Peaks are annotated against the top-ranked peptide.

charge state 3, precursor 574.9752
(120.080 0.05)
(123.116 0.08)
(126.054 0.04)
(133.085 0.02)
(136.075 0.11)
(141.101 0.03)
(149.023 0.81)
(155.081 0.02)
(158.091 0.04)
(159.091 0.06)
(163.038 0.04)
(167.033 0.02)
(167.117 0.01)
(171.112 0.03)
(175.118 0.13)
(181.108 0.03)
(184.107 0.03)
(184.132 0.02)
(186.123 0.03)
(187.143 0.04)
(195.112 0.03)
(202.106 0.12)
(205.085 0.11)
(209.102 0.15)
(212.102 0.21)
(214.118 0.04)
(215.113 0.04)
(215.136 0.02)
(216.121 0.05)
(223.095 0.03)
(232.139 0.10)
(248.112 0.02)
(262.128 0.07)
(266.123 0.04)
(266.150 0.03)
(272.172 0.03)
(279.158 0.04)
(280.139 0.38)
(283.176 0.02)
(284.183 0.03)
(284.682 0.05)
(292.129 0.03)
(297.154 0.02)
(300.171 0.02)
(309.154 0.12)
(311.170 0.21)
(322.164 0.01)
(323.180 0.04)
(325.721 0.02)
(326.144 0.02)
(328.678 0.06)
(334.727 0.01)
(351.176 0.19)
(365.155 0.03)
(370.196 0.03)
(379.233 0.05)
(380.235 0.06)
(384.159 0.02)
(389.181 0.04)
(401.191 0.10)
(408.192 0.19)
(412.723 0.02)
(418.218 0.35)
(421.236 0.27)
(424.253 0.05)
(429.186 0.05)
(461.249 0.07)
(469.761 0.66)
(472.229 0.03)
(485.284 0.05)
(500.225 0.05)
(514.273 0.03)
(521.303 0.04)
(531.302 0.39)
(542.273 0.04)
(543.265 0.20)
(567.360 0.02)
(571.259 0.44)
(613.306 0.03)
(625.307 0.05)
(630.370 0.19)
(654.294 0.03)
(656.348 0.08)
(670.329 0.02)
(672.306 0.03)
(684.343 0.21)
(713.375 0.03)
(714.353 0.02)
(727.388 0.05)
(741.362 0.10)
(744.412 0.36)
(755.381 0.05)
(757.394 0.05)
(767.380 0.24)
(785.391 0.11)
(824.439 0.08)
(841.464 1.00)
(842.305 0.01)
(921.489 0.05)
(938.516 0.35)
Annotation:
175.118,y1 +R
232.139,y2 +G
418.218,y3 +W
531.302,y4 +I
630.370,y5 +V
744.412,y6 +N
841.464,y7 +P
421.236,y7 2+
938.516,y8 +P
469.761,y8 2+
280.139,b3 +AAH
351.176,b4 +A
571.259,b6 +GY
684.343,b7 +L
785.391,b8 +T
158.091,y1-NH3
215.113,y2-NH3
401.191,y3-NH3
514.273,y4-NH3
727.388,y6-NH3
824.439,y7-NH3
412.723,y7-NH3 2+
921.489,y8-NH3
461.249,y8-NH3 2+
262.128,b3-H2O
767.380,b8-H2O
323.180,a4
543.265,a6
656.348,a7
757.394,a8
167.117,int. PP-CO
181.108,int. AH-CO
184.107,int. PN-CO
186.123,int. NV-CO
187.143,int. LT-CO
195.112,int. PP
209.102,int. AH
212.102,int. PN
214.118,int. NV
215.136,int. LT
266.123,int. HAG
272.172,int. IW-CO
292.129,int. AGY
300.171,int. IW
309.154,int. PPN
311.170,int. PNV
424.253,int. PNVI
429.186,int. HAGY
521.303,int. PPNVI
136.075,immonium Y
159.091,immonium W
Likeliest peptide: AAHAGYLTPPNVIWGR
ID confidence: 0.99
Share of listed intensity explained: 74%
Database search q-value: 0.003
Observed mass: 1721.904 Da
Peptide ends: one end was not made by the enzyme

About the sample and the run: Three runs acquired in data-dependent mode are present. The digesting enzyme was trypsin. Fragmentation by HCD.